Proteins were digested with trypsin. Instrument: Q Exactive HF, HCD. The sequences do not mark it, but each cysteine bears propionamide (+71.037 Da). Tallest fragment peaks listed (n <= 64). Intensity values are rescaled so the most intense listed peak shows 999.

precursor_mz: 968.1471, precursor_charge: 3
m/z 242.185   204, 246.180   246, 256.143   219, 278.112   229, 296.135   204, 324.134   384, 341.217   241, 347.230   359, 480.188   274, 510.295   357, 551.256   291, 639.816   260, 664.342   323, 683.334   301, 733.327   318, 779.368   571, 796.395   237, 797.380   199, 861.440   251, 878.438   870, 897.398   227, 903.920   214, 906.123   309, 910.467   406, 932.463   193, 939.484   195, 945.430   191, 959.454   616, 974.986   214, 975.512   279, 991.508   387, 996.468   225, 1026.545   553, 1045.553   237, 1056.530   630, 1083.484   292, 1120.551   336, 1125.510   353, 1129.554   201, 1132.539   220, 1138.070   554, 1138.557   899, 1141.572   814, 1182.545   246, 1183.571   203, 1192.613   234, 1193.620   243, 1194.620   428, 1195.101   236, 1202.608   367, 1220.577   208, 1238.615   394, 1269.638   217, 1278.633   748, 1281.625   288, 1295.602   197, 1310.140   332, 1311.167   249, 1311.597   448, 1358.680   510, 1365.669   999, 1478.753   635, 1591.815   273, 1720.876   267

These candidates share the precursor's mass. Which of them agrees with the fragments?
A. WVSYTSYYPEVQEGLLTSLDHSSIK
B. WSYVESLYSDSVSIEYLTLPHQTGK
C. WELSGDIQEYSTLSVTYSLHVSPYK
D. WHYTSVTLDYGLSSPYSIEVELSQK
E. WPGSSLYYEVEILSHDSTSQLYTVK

Choose E, WPGSSLYYEVEILSHDSTSQLYTVK.

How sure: almost certain
Annotation:
y2 246.180
a2 256.143
y3 347.230
y4 510.295
y11(2+) 639.816
y12(2+) 683.334
y24(3+) 906.123
y16(2+) 910.467
y17(2+) 974.986
y9 1026.545
y18(2+) 1056.530
b9 1083.484
y19-NH3(2+) 1129.554
y19(2+) 1138.070
y10 1141.572
b10 1182.545
y20(2+) 1194.620
y11 1278.633
y22(2+) 1281.625
y23(2+) 1310.140
b11 1311.597
y24(2+) 1358.680
y12 1365.669
y13 1478.753
y14 1591.815
y15 1720.876